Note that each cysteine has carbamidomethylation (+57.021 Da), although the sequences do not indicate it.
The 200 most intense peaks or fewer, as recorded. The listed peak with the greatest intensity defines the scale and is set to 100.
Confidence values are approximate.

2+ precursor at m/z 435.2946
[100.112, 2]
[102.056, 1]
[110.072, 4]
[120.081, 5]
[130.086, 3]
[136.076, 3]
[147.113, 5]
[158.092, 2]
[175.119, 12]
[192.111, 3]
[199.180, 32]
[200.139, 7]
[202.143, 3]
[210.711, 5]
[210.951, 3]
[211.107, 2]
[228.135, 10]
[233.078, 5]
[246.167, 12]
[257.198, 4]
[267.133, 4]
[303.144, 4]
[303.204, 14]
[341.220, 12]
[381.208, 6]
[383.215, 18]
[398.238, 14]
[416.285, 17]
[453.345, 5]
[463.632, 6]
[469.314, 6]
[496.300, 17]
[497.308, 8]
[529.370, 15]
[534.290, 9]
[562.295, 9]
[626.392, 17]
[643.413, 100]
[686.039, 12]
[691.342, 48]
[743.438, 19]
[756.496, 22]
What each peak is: y6 (643.413), a2 (199.180), y7 (756.496), y6-NH3 (626.392), y4 (416.285), y5 (529.370), int NLLG (398.238), y3 (303.204), b3 (341.220), int IN (228.135), int IN-CO (200.139), y1 (147.113), y1-NH3 (130.086)
Proposed peptide: LINLLGVK (secure, 99%)
Modifications: none; Molecular formula: C41H76N10O10; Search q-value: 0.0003
Probable co-eluting peptide: YRELELIHAR, charge 3, m/z 433.91; its peaks: y1 (175.119), y3 (383.215), y4 (496.300), b4 (562.295), b5 (691.342)

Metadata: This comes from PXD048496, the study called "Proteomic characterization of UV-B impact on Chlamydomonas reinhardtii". Sample from Chlamydomonas reinhardtii. The sample: material: cells, membrane-enriched pellet; treatment: control (UV-B blocked); time: 16 h; medium: High Salt Medium. Proteolysis was carried out with trypsin. The data come from Q Exactive HF.